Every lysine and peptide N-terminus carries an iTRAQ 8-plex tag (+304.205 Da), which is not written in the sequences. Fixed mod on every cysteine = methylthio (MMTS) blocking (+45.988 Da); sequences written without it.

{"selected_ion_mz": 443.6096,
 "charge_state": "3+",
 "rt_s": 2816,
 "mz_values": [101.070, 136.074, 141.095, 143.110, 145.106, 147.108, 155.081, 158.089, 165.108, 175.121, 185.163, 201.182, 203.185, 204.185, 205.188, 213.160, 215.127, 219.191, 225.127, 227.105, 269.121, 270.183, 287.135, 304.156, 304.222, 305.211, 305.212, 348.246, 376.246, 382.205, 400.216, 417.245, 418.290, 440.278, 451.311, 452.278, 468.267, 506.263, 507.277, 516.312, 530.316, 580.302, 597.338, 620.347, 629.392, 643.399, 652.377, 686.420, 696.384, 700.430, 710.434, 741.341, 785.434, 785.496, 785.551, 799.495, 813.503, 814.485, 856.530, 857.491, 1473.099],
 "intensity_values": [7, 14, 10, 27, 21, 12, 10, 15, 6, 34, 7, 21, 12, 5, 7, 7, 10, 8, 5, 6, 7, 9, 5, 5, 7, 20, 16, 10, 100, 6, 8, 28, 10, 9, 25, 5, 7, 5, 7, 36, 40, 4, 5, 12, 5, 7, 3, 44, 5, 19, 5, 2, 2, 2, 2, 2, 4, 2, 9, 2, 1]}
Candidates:
- APGLGLVLER, 0.99
Modifications: only the fixed ones
Formula: C53[13C]7H105N16[15N]O16
Calculated mass: 1327.8130 Da
Explained intensity: 56%
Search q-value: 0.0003
Protein: Pseudouridylate synthase 1 homolog (PUS1, Q9Y606)
Position in protein: 328-337
Taxon: Homo sapiens
Neutral mass: 1327.807 Da
Peak annotations: 155.08 is int PG; 158.09 is y1-NH3; 175.12 is y1; 185.16 is int LV-CO; 213.16 is int LV; 287.14 is y2-NH3; 304.16 is y2; 305.21 is whole tag; 348.25 is a1; 376.25 is b1; 400.22 is y3-NH3; 417.25 is y3; 516.31 is y4; 530.32 is b3; 629.39 is y5; 643.40 is b4; 686.42 is y6; 700.43 is b5; 799.50 is y7; 813.50 is b6; 856.53 is y8

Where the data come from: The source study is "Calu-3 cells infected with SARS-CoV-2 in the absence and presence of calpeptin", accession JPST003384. Biological source: Homo sapiens. The sample: strain: Calu-3; material: cells. Proteolysis: trypsin. Instrument: TripleTOF 5600.